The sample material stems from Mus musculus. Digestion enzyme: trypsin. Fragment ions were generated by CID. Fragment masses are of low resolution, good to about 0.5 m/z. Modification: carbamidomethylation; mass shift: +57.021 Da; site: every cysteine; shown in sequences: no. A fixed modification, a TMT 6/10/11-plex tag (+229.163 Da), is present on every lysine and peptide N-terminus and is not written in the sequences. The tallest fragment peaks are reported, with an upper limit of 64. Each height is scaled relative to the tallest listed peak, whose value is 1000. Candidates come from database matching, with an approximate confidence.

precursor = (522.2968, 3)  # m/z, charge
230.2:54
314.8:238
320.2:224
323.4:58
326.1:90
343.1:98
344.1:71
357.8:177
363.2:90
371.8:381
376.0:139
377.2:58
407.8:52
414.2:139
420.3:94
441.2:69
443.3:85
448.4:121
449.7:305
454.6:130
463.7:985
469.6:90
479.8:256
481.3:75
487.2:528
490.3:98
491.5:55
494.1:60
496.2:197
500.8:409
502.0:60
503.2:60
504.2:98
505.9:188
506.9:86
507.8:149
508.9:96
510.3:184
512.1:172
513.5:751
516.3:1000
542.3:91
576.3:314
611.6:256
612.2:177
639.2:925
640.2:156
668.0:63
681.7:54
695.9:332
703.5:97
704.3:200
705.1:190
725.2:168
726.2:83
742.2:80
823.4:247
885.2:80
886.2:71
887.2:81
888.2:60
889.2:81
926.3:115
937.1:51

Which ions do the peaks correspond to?
343.1 y3 +PAR, 414.2 y4 +A, 542.3 y5 +Q, 639.2 y6 +P, 320.2 y6^2+, 823.4 y8 +PS, 469.6 y9^2+ +N, 314.8 b3^2+ +RLE, 371.8 b4^2+ +N, 420.3 b5^2+ +P, 463.7 b6^2+ +S, 576.3 b8^2+ +PQ, 612.2 b9^2+ +A, 695.9 b11^2+ +PA, 481.3 b2-H2O, 503.2 b7-H2O^2+, 516.3 precursor-H2O^3+, 640.2 y6 iso1

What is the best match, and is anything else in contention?
1) RLENPSPQAPAR, probability 0.99

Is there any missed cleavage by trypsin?
1 skipped, after R1.

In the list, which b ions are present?
b3, b4, b5, b6, b8, b9 and b11.

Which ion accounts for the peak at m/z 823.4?
At m/z 823.4 the ion is y8, which denotes the last 8 residues (PSPQAPAR), charge 1+.

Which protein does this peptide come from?
ProSAAS (Pcsk1n, Q9QXV0), residues 242 to 253.